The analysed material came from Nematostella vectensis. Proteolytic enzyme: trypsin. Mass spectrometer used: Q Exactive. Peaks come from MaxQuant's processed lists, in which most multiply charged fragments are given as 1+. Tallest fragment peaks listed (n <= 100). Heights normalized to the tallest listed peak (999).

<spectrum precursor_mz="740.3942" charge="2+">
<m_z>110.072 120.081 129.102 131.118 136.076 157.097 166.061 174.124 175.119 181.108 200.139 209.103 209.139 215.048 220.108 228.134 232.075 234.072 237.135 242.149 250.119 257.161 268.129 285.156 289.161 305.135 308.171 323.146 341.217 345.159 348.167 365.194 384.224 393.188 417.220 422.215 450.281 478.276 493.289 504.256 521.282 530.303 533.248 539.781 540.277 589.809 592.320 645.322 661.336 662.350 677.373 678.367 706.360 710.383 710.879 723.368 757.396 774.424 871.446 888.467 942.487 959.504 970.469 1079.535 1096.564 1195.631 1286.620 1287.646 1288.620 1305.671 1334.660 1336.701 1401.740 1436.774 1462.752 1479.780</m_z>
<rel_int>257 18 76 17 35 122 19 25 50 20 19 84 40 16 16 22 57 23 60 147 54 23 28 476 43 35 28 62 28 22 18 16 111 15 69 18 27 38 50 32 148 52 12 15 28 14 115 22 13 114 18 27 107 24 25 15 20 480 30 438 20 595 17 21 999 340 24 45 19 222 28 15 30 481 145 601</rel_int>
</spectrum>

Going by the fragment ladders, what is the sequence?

Precursor neutral mass is 1478.774 Da (m/z 740.3942, charge state 2+).

Starting from water plus a proton (19.018), the y series reads from the C-terminus:
y1 175.119: +156.101 = R
y2 289.161: +114.042 = N
y3 417.220: +128.059 = Q
y4 530.303: +113.083 = L/I
y5 677.373: +147.070 = F
y6 774.424: +97.051 = P
y7 888.467: +114.043 = N
y8 959.504: +71.037 = A
y9 1096.564: +137.060 = H
y10 1195.631: +99.067 = V
End of the y ladder to MH+: 284.15 = a gap (could be Q + R, in either order)

b series from the N-terminal end, starting value H+ (1.007):
b? 157.097: +156.090 = a gap (could be R, or G + V, in either order)
b? 285.156: +128.059 = Q
b? 384.224: +99.068 = V
b? 521.282: +137.058 = H
b? 592.320: +71.038 = A
b? 706.360: +114.040 = N
b? 1305.671: +599.311 = unidentified residues
Interval from the last b ion to the full peptide (MH+ less H2O): 156.10 = R

Partial sequence: [gap 156.090]QVHANPFLQNR. Any L could be I.

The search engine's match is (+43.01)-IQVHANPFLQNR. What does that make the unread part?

The gap of 156.090 is (+43.01)-I, calculated 156.090.
Total: 1478.774 Da calculated, 1478.774 Da from the precursor.

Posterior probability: 90%
Annotated peaks: 110.07 [Imm-H]; 120.08 [Imm-F]; 129.10 [a1]; 157.10 [b1]; 175.12 [y1]; 181.11 [internal-HA-CO]; 200.14 [internal-QV-CO]; 209.10 [internal-HA]; 209.14 [internal-VH-CO]; 228.13 [internal-QV]; 237.14 [internal-VH]; 242.15 [internal-LQ]; 257.16 [a2]; 268.13 [b2-NH3]; 285.16 [b2]; 289.16 [y2]; 308.17 [internal-VHA]; 323.15 [internal-HAN]; 365.19 [internal-QVH]; 384.22 [b3]; 417.22 [y3]; 422.22 [internal-VHAN]; 493.29 [a4]; 504.26 [b4-NH3]; 521.28 [b4]; 530.30 [y4]; 540.28 [y9-NH3^2]; 589.81 [y10-NH3^2]; 592.32 [b5]; 662.35 [y11^2]; 677.37 [y5]; 678.37 [a6]; 706.36 [b6]; 757.40 [y6-NH3]; 774.42 [y6]; 871.45 [y7-NH3]; 888.47 [y7]; 942.49 [y8-NH3]; 959.50 [y8]; 1079.54 [y9-NH3]; 1096.56 [y9]; 1195.63 [y10]; 1287.65 [b11-H2O]; 1305.67 [b11]; 1479.78 [p]